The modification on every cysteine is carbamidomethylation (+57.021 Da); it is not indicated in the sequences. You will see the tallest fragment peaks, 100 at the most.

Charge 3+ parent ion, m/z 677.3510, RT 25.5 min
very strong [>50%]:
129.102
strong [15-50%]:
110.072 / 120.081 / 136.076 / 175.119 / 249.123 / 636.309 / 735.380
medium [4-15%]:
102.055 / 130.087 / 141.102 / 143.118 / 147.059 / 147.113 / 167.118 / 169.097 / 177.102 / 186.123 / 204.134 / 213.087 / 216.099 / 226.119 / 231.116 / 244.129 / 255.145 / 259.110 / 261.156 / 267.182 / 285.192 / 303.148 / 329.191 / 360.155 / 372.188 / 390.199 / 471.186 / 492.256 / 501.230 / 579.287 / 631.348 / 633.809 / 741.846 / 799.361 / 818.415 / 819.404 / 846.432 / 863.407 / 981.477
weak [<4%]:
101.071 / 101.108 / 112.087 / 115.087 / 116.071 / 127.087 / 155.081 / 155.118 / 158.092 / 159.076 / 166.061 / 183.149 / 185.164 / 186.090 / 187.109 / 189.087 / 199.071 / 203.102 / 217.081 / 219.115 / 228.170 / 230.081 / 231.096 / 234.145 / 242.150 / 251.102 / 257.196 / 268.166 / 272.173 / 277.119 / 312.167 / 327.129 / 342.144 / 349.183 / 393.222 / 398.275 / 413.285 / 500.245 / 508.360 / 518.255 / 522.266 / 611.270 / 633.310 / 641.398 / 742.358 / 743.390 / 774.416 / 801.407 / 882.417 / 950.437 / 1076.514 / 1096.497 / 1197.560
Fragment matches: y1 (175.119), y2 (272.173), y3 (329.191), y4 (492.256), y5 (579.287), y6 (636.309), y7 (735.380), y8 (882.417), b2 (186.123), b3 (285.192), b4 (413.285), b6 (641.398), y1-NH3 (158.092), y2-NH3 (255.145), y3-NH3 (312.167), y8-CH4SO (818.415), y9-CH4SO (981.477), y11-CH4SO (1197.560), b2-NH3 (169.097), b3-H2O (267.182), b3-NH3 (268.166), b5-H2O (508.360), a1 (101.108), a3 (257.196), VGS-H2O internal (226.119), VGS internal (244.129), GVKI internal (398.275), imm R-NH3 (112.087), imm Y (136.076)
Best match: KGVKIDKTDYM(+15.99)VGSYGPR
Match probability: 99%
Modified residues: oxidation on M11
Elemental formula: C89H144N24O28S
Theoretical neutral mass: 2029.0303 Da
Precursor error: +0.4 ppm
Share of listed intensity explained: 32%
Protein: Rho GDP-dissociation inhibitor 1 (ARHGDIA, P52565)
Taxon: Homo sapiens
Measured neutral mass: 2029.031 Da

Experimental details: Sample species: Homo sapiens. Proteome profiling of primary human endothelial cells (HUVEC) and fibroblasts stimulated with interleukin 1-beta, fractionated into secreted, cytoplasmic and nuclear proteins, to define cell type-specific inflammatory signatures. This dataset holds the cytoplasmic fraction of untreated control endothelial cells only. Experimental condition: strain: HUVEC (primary human umbilical vein endothelial cells); material: endothelial cells; extract: cytoplasmic protein fraction; treatment: untreated control; method: Q Exactive, data-dependent acquisition, label-free. Enzymatic digestion was performed using trypsin. The peptide ions were fragmented by HCD.